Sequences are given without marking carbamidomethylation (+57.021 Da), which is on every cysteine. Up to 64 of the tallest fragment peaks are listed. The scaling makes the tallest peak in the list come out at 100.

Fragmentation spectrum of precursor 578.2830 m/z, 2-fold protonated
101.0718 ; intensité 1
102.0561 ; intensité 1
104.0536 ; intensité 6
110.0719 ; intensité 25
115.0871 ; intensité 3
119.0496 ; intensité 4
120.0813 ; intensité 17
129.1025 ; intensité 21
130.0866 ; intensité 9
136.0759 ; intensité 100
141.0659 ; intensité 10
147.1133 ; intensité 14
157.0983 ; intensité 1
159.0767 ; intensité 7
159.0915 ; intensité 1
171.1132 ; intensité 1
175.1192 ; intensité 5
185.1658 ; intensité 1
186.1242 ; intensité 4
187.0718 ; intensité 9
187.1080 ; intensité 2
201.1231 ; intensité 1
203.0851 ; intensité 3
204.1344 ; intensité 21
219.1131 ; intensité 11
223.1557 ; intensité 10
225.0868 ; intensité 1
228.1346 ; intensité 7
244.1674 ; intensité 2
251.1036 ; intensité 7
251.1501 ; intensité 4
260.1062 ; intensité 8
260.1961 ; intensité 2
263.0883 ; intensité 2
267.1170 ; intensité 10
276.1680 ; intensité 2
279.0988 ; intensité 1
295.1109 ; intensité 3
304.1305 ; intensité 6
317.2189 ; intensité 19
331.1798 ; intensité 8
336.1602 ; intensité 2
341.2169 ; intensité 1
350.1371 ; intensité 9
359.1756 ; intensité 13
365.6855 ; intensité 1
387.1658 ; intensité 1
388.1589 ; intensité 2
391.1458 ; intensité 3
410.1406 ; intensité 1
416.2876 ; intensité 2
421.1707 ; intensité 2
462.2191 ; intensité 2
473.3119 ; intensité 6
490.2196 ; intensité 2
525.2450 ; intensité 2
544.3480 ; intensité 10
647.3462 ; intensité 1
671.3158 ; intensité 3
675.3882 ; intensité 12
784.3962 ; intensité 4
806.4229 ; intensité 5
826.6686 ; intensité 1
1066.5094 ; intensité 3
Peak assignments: 147.1133 [y(1)], 204.1344 [y(2)], 317.2189 [y(3)], 416.2876 [y(4)], 473.3119 [y(5)], 544.3480 [y(6)], 675.3882 [y(7)], 806.4229 [y(8)], 187.0718 [b(2)], 350.1371 [b(3)], 129.1025 [y(1)-H2O], 130.0866 [y(1)-NH3], 186.1242 [y(2)-H2O], 187.1080 [y(2)-NH3], 1066.5094 [y(10)-H2O], 159.0767 [a(2)], 157.0983 [internal GV], 171.1132 [internal IG], 203.0851 [internal MA], 228.1346 [internal AGV], 251.1036 [internal DY-CO], 260.1062 [internal MAG], 263.0883 [internal MM], 267.1170 [internal YM-CO], 279.0988 [internal DY], 295.1109 [internal YM], 341.2169 [internal AGVI], 359.1756 [internal MAGV], 391.1458 [internal MMAG], 410.1406 [internal DYM], 104.0536 [imm(M)], 136.0759 [imm(Y)]
Best hit: ADYMMAGVIGK [very strong]
Share of listed intensity explained: 70%

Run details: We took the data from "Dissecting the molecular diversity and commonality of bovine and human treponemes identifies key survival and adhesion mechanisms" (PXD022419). Conditions of this sample: material: cell pellet. Protease: trypsin. For these measurements the instrument was Q Exactive.